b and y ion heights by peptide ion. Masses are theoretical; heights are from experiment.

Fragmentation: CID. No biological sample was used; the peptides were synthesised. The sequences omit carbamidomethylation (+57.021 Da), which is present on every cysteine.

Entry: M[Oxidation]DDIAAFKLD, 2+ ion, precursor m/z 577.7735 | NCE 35
-----
[664.366,100] y6;
[375.224,91] y3;
[511.255,88] b9²⁺;
[780.323,68] b7;
[522.292,62] y4;
[562.218,56] b5;
[593.329,50] y5;
[491.181,44] b4;
[908.418,41] b8;
[378.097,32] b3;
[633.255,29] b6;
[777.451,24] y7;
[247.129,18] y2;
[446.742,18] y8²⁺;
[892.477,18] y8;
[263.070,15] b2;
[454.713,15] b8²⁺;
[504.256,6] y9²⁺;
[1021.502,6] b9;
[389.229,3] y7²⁺
-----

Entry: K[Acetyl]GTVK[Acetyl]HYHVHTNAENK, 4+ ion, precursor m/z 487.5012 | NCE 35
-----
[562.950,100] b14³⁺;
[592.964,87] y15³⁺;
[573.957,55] y14³⁺;
[567.806,54] b9²⁺;
[261.156,47] y2;
[636.336,35] b10²⁺;
[519.936,32] b13³⁺;
[675.321,29] y11²⁺;
[600.964,27] b15³⁺;
[575.278,26] y5;
[606.791,23] y10²⁺;
[676.326,23] y6;
[461.235,19] y4;
[496.257,19] b12³⁺;
[228.134,18] b2;
[424.560,18] b10³⁺;
[458.242,17] b11³⁺;
[598.356,16] b5;
[368.211,15] b6²⁺;
[540.274,15] y13³⁺;
[338.667,14] y6²⁺;
[450.550,14] y11³⁺;
[525.260,14] y9²⁺;
[518.272,13] b8²⁺;
[779.400,12] b13²⁺;
[507.252,11] y12³⁺;
[843.921,11] b14²⁺;
[407.196,10] y7²⁺;
[329.182,9] b3;
[428.250,8] b4;
[456.730,8] y8²⁺;
[345.851,7] b8³⁺;
[449.743,7] b7²⁺;
[743.881,7] b12²⁺;
[735.415,6] b6;
[404.863,5] y10³⁺;
[760.374,5] y12²⁺;
[813.385,5] y7;
[147.113,4] y1;
[390.198,4] y3;
[200.123,3] b5³⁺;
[299.682,3] b5²⁺;
[809.908,3] y13²⁺;
[378.873,2] b9³⁺;
[912.453,2] y8;
[1134.605,2] b9;
[350.509,1] y9³⁺;
[686.860,1] b11²⁺
-----

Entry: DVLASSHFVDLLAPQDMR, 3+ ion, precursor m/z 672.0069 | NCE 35
-----
[646.298,100] y5;
[649.343,85] b12²⁺;
[592.801,55] b11²⁺;
[717.335,45] y6;
[684.862,37] b13²⁺;
[323.652,17] y5²⁺;
[1184.595,15] b11;
[830.419,9] y7;
[359.171,7] y6²⁺;
[1071.510,7] b10;
[1368.716,6] b13;
[306.159,4] y2;
[900.459,4] y16²⁺;
[1297.679,4] b12;
[415.713,3] y7²⁺;
[536.259,3] b10²⁺;
[549.245,3] y4;
[956.484,3] b9;
[529.769,2] y9²⁺;
[797.417,2] b15²⁺;
[857.415,2] b8;
[920.451,2] b17²⁺;
[421.186,1] y3;
[478.745,1] b9²⁺;
[486.256,1] b5;
[808.398,1] y14²⁺;
[843.917,1] y15²⁺;
[1058.530,1] y9
-----

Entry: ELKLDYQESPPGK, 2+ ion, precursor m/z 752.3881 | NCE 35
-----
[1261.642,100] y11;
[890.462,67] b7;
[1019.504,56] b8;
[614.314,53] y6;
[687.867,46] y12²⁺;
[762.403,41] b6;
[631.325,38] y11²⁺;
[1133.547,36] y10;
[742.373,35] y7;
[679.335,27] b12²⁺;
[243.134,26] b2;
[1020.463,18] y9;
[485.272,17] y5;
[602.298,16] b10²⁺;
[1203.589,16] b10;
[1357.663,16] b12;
[371.229,13] b3;
[371.690,12] y7²⁺;
[599.340,11] b5;
[650.825,9] b11²⁺;
[453.222,8] y8²⁺;
[484.313,7] b4;
[301.187,5] y3;
[398.240,5] y4;
[445.735,5] b7²⁺;
[510.256,5] b8²⁺;
[553.772,5] b9²⁺;
[567.277,5] y10²⁺;
[905.436,5] y8;
[1374.726,5] y12;
[381.705,4] b6²⁺;
[307.661,3] y6²⁺;
[1300.642,2] b11;
[1106.536,1] b9
-----

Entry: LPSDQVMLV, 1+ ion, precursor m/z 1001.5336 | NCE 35
-----
[884.455,100] b8;
[771.371,62] b7;
[640.330,38] b6;
[541.262,8] b5;
[413.203,5] b4;
[888.450,5] y8;
[589.338,3] y5;
[791.397,2] y7
-----

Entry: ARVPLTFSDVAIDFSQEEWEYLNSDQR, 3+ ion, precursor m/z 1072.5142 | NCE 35
-----
[895.427,100] y7;
[1299.132,89] b22²⁺;
[1161.058,69] b20²⁺;
[619.279,68] y5;
[1242.589,61] b21²⁺;
[1024.469,59] y8;
[732.363,52] y6;
[1210.549,51] y9;
[1029.956,47] y16²⁺;
[938.976,45] b17²⁺;
[1003.497,45] b18²⁺;
[1270.715,37] b12;
[987.526,31] b9;
[1289.572,31] y21²⁺;
[874.454,28] b16²⁺;
[915.900,27] y14²⁺;
[973.414,27] y15²⁺;
[1339.591,27] y10;
[1096.537,21] b19²⁺;
[1157.631,21] b11;
[1356.153,21] b23²⁺;
[1399.669,21] b24²⁺;
[1086.594,20] b10;
[1457.182,20] b25²⁺;
[505.237,17] y4;
[810.425,17] b15²⁺;
[1385.742,17] b13;
[872.499,16] b8;
[1468.634,15] y11;
[1521.212,15] b26²⁺;
[842.366,13] y13²⁺;
[798.850,12] y12²⁺;
[1532.811,12] b14;
[494.267,11] b9²⁺;
[693.375,11] b13²⁺;
[1216.038,11] y20²⁺;
[1396.638,11] y23²⁺;
[1494.698,11] y25²⁺;
[766.909,9] b14²⁺;
[1445.164,9] y24²⁺;
[638.398,8] b6;
[734.821,8] y11²⁺;
[785.467,8] b7;
[1172.522,8] y19²⁺;
[1619.843,8] b15;
[418.204,7] y3;
[537.351,7] b5;
[635.861,7] b12²⁺;
[1115.008,7] y18²⁺;
[1572.749,7] y26²⁺;
[1596.693,7] y12;
[303.178,4] y2;
[512.738,4] y8²⁺;
[579.319,4] b11²⁺;
[670.299,4] y10²⁺;
[1683.724,4] y13;
[1747.901,4] b16;
[543.801,3] b10²⁺;
[605.778,3] y9²⁺;
[366.685,1] y6²⁺;
[393.237,1] b7²⁺;
[436.753,1] b8²⁺;
[448.217,1] y7²⁺
-----